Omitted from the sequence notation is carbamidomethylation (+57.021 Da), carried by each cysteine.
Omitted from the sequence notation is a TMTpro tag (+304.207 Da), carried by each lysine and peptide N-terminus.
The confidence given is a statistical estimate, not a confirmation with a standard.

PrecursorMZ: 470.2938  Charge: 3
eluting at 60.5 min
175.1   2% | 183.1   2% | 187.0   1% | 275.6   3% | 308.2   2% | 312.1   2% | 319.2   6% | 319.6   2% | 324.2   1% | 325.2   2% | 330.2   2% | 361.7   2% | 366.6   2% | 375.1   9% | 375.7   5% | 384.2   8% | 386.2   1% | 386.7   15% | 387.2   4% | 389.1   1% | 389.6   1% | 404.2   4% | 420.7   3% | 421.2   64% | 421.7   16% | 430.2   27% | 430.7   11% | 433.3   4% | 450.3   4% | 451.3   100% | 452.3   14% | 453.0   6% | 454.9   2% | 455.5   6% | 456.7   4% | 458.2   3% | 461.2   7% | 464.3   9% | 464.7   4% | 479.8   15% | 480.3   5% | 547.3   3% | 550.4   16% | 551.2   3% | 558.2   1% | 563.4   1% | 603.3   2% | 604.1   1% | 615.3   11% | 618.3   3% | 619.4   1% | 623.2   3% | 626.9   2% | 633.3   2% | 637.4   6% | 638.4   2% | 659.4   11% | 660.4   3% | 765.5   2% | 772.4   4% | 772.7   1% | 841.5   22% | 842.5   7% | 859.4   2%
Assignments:
y1 +K 451.3
y2 +V 550.4
y2²⁺ 275.6
y3 +S 637.4
y3²⁺ 319.2
y4²⁺ +L 375.7
b4 659.4
b5 +L 772.4
b5²⁺ 386.7
b6 +S 859.4
b6²⁺ 430.2
b6-H2O 841.5
b6-H2O²⁺ 421.2
b7²⁺ or y6-H2O²⁺ 479.8
precursor-H2O³⁺ 464.3
y1 isotope 452.3
y2 isotope 551.2
y3 isotope 638.4
b4 isotope 660.4
b6-H2O isotope 842.5
Proposed sequence: GAPELSVK, 99%
Modified residues: only the fixed ones
Chemical formula: C51[13C]14H111N11[15N]4O18
Precursor error: +0.9 ppm
Share of listed intensity explained: 68%
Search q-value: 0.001
Protein match: 6,7-dimethyl-8-ribityllumazine synthase (ribH, A0A291Q3W8)
Position in protein: 5-12
Species: Streptomyces formicae
Measured neutral mass: 1407.860 Da
Residues whose order the peaks leave open: G1-E4

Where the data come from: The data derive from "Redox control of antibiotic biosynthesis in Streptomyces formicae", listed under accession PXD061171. Derived from Streptomyces formicae. Conditions of this sample: material: whole-cell biomass; medium: SFM agar; time: 5 days growth. Enzyme: trypsin. Measured on Orbitrap Eclipse (CID). Fragments were measured at unit resolution, so match them within 0.5 m/z.